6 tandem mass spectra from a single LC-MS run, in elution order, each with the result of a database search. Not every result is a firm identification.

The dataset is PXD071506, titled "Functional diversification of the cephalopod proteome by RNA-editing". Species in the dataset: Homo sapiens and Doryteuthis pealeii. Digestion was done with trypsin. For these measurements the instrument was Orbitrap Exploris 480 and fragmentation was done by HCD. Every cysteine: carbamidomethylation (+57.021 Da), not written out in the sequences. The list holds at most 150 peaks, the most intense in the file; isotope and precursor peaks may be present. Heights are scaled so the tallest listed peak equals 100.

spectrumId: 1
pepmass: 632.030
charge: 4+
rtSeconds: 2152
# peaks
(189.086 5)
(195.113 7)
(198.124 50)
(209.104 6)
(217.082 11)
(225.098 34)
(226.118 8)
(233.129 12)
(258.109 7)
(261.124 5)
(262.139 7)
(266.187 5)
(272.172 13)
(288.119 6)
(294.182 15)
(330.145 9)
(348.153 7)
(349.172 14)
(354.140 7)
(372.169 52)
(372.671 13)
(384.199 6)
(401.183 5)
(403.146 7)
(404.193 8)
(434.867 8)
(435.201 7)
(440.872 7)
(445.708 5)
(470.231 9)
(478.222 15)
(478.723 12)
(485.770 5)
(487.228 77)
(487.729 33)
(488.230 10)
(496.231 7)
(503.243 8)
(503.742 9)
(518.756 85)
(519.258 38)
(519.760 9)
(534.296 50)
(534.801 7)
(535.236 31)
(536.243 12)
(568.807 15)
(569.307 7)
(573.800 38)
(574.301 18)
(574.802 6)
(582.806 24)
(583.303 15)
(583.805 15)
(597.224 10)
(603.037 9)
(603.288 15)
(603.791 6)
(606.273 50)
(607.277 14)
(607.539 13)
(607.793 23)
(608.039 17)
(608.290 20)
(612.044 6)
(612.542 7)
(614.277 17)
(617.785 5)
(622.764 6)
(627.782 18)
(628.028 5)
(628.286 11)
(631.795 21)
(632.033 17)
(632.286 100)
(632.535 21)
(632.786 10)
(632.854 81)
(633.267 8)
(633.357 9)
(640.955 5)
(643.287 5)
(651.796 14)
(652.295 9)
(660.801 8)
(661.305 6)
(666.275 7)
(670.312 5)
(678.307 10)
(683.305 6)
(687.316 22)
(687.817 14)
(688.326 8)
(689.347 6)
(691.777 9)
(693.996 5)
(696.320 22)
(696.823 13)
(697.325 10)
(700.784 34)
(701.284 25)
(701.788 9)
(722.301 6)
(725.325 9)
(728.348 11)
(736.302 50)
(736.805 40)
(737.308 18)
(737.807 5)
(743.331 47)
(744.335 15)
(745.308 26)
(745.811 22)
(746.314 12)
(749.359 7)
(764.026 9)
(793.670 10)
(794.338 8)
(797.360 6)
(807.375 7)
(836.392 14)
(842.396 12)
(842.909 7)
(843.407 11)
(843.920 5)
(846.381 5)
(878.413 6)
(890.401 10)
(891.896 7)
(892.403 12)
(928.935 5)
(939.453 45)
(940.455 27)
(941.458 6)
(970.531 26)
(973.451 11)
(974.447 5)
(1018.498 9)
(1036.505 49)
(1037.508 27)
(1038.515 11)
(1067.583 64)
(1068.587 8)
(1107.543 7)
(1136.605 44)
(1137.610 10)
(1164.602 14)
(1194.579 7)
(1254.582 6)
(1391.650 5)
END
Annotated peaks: no assignments
Putative IDs: no reliable match
Precursor neutral mass: 2524.091 Da

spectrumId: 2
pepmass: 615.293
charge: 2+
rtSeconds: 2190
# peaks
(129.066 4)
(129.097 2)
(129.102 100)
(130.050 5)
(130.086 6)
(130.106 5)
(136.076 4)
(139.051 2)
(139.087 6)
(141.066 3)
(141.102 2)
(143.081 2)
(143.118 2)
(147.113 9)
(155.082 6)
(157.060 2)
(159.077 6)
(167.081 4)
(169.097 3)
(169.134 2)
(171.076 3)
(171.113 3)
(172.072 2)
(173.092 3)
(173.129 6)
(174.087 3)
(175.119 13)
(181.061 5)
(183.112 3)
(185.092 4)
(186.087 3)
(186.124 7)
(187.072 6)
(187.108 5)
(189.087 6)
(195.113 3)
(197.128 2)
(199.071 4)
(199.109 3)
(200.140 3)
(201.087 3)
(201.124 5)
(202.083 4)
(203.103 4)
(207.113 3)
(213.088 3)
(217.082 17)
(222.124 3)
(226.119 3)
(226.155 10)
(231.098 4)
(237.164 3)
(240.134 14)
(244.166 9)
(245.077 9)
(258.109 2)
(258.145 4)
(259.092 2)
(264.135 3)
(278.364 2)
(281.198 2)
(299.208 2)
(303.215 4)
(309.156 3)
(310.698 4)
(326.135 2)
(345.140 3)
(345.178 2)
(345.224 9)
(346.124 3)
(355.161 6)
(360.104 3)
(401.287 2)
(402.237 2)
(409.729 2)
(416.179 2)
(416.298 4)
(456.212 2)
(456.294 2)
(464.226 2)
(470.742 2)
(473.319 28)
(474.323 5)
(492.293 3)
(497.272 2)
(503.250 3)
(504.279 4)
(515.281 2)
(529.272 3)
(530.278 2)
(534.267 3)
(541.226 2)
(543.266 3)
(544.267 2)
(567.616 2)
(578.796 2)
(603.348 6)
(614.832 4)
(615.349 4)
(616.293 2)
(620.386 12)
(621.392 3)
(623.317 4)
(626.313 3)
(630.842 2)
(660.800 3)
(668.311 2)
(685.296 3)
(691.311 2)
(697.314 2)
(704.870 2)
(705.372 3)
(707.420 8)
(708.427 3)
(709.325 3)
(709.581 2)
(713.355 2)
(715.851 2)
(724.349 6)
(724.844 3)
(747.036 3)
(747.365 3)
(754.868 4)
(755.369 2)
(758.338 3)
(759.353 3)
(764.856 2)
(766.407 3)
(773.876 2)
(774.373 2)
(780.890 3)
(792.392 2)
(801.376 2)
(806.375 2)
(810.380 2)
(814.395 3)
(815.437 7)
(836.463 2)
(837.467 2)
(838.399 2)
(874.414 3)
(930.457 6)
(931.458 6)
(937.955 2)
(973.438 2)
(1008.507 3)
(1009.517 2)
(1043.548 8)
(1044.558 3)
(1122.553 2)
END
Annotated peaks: no assignments
Putative IDs: no confident match
Precursor neutral mass: 1228.571 Da

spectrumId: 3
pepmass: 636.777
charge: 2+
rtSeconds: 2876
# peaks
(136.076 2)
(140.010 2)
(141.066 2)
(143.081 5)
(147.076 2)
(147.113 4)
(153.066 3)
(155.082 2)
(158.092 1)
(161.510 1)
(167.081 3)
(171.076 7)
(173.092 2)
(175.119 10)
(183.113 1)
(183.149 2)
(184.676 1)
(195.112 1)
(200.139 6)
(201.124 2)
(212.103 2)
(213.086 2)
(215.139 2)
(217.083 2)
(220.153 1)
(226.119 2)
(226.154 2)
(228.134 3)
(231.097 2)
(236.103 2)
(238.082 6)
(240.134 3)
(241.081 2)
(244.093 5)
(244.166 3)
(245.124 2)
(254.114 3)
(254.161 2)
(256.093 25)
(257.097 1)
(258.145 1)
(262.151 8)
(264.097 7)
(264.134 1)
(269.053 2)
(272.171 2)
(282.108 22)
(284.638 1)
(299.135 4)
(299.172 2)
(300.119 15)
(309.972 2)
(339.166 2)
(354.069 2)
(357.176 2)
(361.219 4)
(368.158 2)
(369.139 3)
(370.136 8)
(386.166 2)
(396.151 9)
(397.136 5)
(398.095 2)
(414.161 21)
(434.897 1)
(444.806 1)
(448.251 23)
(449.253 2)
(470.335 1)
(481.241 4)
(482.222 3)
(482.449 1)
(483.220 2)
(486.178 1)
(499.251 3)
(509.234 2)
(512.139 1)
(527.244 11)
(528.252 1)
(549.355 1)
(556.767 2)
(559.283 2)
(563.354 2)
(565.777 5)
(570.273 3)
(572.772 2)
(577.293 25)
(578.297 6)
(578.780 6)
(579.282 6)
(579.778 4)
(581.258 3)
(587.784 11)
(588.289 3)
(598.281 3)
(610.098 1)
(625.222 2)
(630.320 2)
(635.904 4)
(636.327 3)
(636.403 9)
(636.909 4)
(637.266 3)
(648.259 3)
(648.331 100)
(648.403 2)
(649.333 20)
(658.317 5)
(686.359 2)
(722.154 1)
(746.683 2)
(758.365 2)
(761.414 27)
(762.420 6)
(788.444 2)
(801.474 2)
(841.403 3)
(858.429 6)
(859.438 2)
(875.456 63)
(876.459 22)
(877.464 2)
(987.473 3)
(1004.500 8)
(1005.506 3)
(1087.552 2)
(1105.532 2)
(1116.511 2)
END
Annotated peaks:
140.01 a1
158.09 y1-NH3
171.08 b2-H3PO4
175.12 y1
240.13 internal-GIS-H2O
245.12 y2-NH3
258.15 internal-GIS
262.15 y2
269.05 b2
299.14 b3-H3PO4
357.18 internal-QDL
414.16 b4-H3PO4
512.14 b4
527.24 b5-H3PO4
528.25 b5-H3PO4+i
587.78 precursor-H3PO4²⁺
588.29 precursor-H3PO4²⁺+i
625.22 b5
630.32 y6-H2O
648.33 y6
649.33 y6+i
761.41 y7
762.42 y7+i
858.43 y8-H2O
859.44 y8-H2O+i
987.47 y9-NH3
1004.50 y9
1005.51 y9+i
Putative IDs: {"S(ph)TQDLSEGISR": 0.55, "ST(ph)QDLSEGISR": 0.40}
The fragments leave the site open.
Precursor neutral mass: 1271.539 Da

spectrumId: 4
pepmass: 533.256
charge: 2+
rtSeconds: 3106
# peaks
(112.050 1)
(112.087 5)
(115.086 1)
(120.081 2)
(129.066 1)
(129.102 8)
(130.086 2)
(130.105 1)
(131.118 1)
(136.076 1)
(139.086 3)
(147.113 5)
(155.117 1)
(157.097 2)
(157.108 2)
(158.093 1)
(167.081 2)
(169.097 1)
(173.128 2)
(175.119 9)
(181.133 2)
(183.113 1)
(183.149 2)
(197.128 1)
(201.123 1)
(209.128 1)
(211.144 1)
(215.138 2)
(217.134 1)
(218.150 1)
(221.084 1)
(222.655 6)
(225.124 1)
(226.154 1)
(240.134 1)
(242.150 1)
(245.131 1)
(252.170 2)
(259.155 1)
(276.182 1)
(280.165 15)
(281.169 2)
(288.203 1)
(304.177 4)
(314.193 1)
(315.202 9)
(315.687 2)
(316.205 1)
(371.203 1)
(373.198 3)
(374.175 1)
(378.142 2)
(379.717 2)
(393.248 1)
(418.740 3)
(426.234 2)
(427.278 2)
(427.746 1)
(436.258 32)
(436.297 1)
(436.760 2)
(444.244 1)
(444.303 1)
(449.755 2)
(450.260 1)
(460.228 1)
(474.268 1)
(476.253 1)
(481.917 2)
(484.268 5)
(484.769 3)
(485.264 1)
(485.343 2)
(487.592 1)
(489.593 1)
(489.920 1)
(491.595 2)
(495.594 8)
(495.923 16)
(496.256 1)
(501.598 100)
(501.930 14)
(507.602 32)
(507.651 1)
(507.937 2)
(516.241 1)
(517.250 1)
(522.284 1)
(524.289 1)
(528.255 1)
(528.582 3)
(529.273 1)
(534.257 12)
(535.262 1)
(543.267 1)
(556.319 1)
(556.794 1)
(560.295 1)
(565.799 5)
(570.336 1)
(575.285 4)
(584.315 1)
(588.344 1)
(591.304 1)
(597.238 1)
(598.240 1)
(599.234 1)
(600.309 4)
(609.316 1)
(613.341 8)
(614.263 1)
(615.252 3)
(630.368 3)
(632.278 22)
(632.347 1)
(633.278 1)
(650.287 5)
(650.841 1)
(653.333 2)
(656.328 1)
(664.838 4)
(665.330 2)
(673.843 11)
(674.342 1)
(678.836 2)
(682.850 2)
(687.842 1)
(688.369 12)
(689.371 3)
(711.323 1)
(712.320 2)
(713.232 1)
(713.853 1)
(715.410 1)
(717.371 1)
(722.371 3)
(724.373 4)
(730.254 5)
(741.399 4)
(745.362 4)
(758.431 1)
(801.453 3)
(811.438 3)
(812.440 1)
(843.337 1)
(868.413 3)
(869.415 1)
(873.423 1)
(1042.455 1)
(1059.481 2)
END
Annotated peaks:
129.10 y1-H2O
130.09 y1-NH3
130.11 y1-H2O+i
147.11 y1
167.08 b2-H3PO4
201.12 y2-NH3
218.15 y2
280.17 b3-H3PO4
281.17 b3-H3PO4+i
315.20 y3
316.21 y3+i
378.14 b3
393.25 b4-H3PO4
426.23 y4-H2O
444.24 y4
449.76 y8²⁺
450.26 y8²⁺+i
484.27 precursor-H3PO4²⁺
484.77 precursor-H3PO4²⁺+i
524.29 b5-H3PO4
575.29 y5
653.33 b6-H3PO4
688.37 y6
689.37 y6+i
801.45 y7
Putative IDs: {"S(ph)PIIMEPAK": 0.90}
Precursor neutral mass: 1064.497 Da
Order not shown by the fragments: none

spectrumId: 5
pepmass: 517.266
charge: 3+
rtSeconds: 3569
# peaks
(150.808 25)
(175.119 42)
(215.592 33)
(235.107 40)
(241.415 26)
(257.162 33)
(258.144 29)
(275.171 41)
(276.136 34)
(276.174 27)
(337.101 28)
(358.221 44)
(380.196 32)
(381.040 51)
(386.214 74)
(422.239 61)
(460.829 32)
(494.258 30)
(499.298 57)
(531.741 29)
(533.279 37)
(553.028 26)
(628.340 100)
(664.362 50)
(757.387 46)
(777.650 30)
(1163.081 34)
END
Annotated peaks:
257.16 y2-H2O
258.14 y2-NH3
275.17 y2
276.14 internal-FQ
358.22 a3
386.21 b3
422.24 y3
499.30 b4
628.34 b5
664.36 y5
757.39 b6
Putative IDs: {"RQTLEEELEFQK": 0.98}
Precursor neutral mass: 1548.776 Da
Order not shown by the fragments: R1-T3, L8-E9, Q11-K12

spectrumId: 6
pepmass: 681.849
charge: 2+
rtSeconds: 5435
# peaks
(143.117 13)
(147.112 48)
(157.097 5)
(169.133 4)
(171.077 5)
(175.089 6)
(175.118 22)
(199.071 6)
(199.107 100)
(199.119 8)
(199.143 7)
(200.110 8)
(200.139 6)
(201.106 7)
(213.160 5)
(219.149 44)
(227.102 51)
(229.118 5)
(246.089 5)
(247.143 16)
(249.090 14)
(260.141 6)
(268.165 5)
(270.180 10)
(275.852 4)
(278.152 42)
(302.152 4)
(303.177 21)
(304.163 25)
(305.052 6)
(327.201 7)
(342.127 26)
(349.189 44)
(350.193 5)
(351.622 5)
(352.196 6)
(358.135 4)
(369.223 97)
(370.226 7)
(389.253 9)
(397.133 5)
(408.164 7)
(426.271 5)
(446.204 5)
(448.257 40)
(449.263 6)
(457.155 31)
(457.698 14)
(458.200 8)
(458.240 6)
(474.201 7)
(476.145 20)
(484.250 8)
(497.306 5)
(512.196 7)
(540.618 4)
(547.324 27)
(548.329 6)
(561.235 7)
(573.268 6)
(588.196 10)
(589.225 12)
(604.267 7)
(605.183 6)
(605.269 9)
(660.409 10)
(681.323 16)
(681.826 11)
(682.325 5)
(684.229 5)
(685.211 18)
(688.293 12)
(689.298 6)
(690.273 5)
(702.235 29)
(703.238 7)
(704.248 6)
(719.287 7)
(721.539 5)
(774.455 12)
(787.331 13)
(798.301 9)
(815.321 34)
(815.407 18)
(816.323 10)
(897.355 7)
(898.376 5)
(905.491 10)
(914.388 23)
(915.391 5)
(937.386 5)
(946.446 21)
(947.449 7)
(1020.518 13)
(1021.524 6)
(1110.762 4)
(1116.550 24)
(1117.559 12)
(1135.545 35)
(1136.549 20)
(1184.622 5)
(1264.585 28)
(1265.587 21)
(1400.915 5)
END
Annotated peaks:
175.12 y1
219.15 a2
247.14 b2
270.18 internal-VGL
302.15 internal-GLM
304.16 b3
352.20 y3-NH3
369.22 y3
370.23 y3+i
484.25 y4
815.41 y7
946.45 y8
947.45 y8+i
1116.55 y10
1117.56 y10+i
Putative IDs: {"FVGLMSMIDPPR": 0.90}
Precursor neutral mass: 1361.683 Da
Order not shown by the fragments: F1-V2, S6-I8